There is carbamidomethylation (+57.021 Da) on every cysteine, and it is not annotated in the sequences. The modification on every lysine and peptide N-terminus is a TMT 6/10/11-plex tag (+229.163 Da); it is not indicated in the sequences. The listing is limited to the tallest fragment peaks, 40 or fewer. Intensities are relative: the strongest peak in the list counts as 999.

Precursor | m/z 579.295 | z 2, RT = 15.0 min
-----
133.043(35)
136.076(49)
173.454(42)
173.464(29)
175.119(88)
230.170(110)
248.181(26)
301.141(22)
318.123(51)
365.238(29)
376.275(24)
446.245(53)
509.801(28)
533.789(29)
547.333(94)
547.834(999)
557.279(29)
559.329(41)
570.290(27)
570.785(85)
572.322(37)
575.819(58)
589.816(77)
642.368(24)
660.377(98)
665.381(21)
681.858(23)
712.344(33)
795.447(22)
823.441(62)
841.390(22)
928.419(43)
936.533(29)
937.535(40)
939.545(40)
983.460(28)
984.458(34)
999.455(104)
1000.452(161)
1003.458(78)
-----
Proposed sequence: SEITYCR (confidence 0.99)
Elemental formula: C46[13C]4H81N12[15N]O16S
Monoisotopic mass: 1156.5749 Da
Explained intensity: 27%
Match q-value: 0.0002
Protein: ATP-dependent RNA helicase DHX29 (DHX29, Q7Z478)
Observed mass: 1156.575 Da
Residues the ladder does not order: none
Ion assignments: 230.170 = tag ion; 660.377 = b4+; 175.119 = y1+; 570.785 = precursor-NH3++; 823.441 = b5+; 446.245 = b2+; 318.123 = y2-NH3+; 136.076 = immonium Y; 559.329 = b3+; 133.043 = immonium C(cam); 712.344 = y5+; 570.290 = precursor-H2O++; 642.368 = b4-H2O+; 841.390 = y6+; 795.447 = a5+

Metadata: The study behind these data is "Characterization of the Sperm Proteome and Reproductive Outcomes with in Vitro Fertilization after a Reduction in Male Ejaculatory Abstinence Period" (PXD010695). Sample species: Homo sapiens. The sample: material: sperm from semen; clinical group: normal. Protease for the digest: trypsin. Peptides were fragmented with HCD and the spectra were recorded on Orbitrap Fusion.